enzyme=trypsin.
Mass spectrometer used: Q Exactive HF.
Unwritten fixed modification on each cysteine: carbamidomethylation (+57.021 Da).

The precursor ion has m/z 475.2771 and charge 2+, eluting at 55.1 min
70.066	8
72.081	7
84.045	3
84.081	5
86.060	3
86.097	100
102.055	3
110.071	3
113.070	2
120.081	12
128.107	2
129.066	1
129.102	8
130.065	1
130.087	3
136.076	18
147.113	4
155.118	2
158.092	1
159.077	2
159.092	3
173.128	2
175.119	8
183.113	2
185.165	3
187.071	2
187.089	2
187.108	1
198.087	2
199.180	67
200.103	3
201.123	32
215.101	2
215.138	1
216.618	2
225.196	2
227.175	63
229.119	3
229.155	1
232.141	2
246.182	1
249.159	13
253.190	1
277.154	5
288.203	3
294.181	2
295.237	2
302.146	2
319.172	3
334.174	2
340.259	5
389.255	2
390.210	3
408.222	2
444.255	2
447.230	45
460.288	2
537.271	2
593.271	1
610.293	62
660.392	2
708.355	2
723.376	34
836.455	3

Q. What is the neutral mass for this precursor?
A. Result 948.540 Da; calc: (m/z − 1.00728) × 2.

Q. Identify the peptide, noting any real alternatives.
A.
1. LLLYH(ox)FK (prob. 90%)

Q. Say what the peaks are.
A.
147.11: y1
294.18: y2
447.23: y3
610.29: y4
723.38: y5
836.46: y6
227.18: b2
340.26: b3
129.10: y1-H2O
130.09: y1-NH3
277.15: y2-NH3
593.27: y4-NH3
199.18: a2
84.08: immonium K-NH3
86.10: immonium L/I
110.07: immonium H
120.08: immonium F
136.08: immonium Y

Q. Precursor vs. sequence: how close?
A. -3.8 ppm, based on a calculated m/z of 475.2789.